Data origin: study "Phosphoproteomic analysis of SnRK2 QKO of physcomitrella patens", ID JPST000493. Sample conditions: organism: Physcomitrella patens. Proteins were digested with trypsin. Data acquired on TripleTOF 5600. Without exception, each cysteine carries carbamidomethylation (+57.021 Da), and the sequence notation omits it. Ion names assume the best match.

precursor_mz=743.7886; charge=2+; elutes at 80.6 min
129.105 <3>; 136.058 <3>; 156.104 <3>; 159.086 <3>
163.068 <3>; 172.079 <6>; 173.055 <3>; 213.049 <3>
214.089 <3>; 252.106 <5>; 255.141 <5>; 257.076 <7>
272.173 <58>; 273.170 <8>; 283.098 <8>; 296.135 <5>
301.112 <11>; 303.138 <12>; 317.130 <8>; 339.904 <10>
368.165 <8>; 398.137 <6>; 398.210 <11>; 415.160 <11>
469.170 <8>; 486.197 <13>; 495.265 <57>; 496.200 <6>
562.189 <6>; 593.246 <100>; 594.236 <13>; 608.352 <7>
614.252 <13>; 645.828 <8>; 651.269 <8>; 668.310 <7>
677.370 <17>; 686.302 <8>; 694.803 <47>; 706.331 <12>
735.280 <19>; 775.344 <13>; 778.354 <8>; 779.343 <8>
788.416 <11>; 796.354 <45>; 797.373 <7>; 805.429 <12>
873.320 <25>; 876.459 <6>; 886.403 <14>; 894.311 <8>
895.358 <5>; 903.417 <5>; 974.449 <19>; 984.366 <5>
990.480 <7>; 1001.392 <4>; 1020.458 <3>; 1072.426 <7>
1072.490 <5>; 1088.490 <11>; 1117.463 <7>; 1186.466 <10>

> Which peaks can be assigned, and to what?
272.173: y2 +PR, 496.200: y4 +GS(+79.97), 593.246: y5 +P, 706.331: y6 +L, 873.320: y7 +S(+79.97), 1001.392: y8 +Q, 1072.426: y9 +A, 1186.466: y10 +N, 173.055: b2 +DG, 301.112: b3 +Q, 415.160: b4 +N, 486.197: b5 +A, 614.252: b6 +Q, 255.141: y2-NH3, 398.210: y4-H3PO4, 495.265: y5-H3PO4, 608.352: y6-H3PO4, 775.344: y7-H3PO4, 903.417: y8-H3PO4, 984.366: y8-NH3, 974.449: y9-H3PO4, 1088.490: y10-H3PO4, 398.137: b4-NH3, 469.170: b5-NH3, 796.354: b8-H3PO4, 694.803: precursor-H3PO4^2, 735.280: precursor-NH3^2

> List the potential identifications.
  DGQNAQS(+79.97)LPGS(+79.97)PR (prob. 99%)